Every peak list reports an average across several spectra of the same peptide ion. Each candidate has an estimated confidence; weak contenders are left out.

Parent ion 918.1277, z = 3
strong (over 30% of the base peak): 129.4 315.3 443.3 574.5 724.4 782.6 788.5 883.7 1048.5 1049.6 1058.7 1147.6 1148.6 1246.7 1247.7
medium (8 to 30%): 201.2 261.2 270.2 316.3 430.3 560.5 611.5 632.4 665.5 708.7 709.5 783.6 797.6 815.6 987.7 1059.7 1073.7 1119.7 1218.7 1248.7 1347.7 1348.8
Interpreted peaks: y3 +WKP (430.3), y8 (987.7), y9 +A (1058.7), b7 (788.5), b8^2+ +P (443.3), b9 +Y (1048.5), b10 +V (1147.6), b10^2+ (574.5), b11 +V (1246.7), b12 +T (1347.7), b16^2+ (883.7), b12-H2O^2+ (665.5), b14-H2O^2+ (782.6), a11 (1218.7), b9 isotope (1049.6), y9 isotope (1059.7), b10 isotope (1148.6), b11 isotope (1247.7), b12 isotope (1348.8)
Leading candidate: RPASNM(ox)DPYVVTSM(ox)IAETTIIWKP
Estimated probability: 0.90
Backbone bonds with an ion: 9 of 23 | Species: Zea mays | Order not fixed by the main ion series: R1-D7, S13-I15, E17-I21, W22-P24

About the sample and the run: The biological material was derived from Zea mays. Peptides were fragmented with HCD. Fragment m/z values are accurate only to about 0.5.